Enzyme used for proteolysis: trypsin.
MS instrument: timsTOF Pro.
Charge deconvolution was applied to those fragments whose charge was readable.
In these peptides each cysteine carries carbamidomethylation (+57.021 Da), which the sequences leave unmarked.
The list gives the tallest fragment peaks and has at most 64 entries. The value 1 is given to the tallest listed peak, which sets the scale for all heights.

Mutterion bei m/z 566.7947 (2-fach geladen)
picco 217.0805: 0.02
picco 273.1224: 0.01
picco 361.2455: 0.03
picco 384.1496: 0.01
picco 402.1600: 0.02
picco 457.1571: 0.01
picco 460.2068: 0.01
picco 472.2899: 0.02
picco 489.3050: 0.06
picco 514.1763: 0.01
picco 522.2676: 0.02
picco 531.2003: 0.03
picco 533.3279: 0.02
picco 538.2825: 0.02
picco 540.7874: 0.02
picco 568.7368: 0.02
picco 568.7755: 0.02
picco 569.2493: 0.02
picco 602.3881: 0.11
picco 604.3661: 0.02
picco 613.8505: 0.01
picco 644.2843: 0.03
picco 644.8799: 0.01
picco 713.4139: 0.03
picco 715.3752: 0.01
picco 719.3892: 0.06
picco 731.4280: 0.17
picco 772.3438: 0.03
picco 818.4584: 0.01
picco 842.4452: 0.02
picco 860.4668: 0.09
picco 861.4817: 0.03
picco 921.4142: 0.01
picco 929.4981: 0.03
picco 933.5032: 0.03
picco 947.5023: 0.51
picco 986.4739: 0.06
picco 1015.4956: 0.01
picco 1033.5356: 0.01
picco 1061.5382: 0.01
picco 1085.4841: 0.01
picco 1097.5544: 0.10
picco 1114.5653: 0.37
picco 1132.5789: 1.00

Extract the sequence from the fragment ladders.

For the precursor at m/z 566.7947 in charge state 2+, the neutral mass is 1131.575 Da.

From a start of water plus a proton (19.018), the y ions read from the C-terminal end:
y? 361.2455: +342.2277 = residues left unassigned
y? 489.3050: +128.0595 = Q
y? 602.3881: +113.0831 = L/I
y? 731.4280: +129.0399 = E
y? 860.4668: +129.0388 = E
y? 947.5023: +87.0355 = S
From the final y ion to the whole peptide (MH+): 185.08 = a gap that may be A + N, or G + Q (this step gives no order)

Reading from the N-terminal end, the b series starts at a proton (1.007):
b? 273.1224: +272.1151 = residues left unassigned
b? 402.1600: +129.0376 = E
b? 531.2003: +129.0403 = E
b? 644.2843: +113.0840 = L/I
b? 772.3438: +128.0595 = Q
b? 986.4739: +214.1301 = a gap that may be L/I + T (this step gives no order)
Remaining mass between the last b ion and MH+ - H2O: 128.10 = K

So far the sequence reads [185.08 Da]SEELQ[214.1301 Da]K, with masses in place of the unread parts. Read L as L or I.

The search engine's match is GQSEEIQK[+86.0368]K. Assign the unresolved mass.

GQ accounts for the 185.08 gap (calc. 185.080).
K[+86.0368] accounts for the 214.1301 gap (calc. 214.132).
Whole peptide: calculated 1131.577 Da, measured 1131.575.

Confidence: strong
Interpreted peaks:
internal SE	217.08
b3+	273.12
y2+	361.25
b4-H2O+	384.15
b4+	402.16
y3+	489.31
b5-NH3+	514.18
b5+	531.20
y8++	538.28
y4+	602.39
b6+	644.28
y5-H2O+	713.41
y5+	731.43
b7+	772.34
y6+	860.47
y7-H2O+	929.50
y7+	947.50
b8+	986.47
parent+	1132.58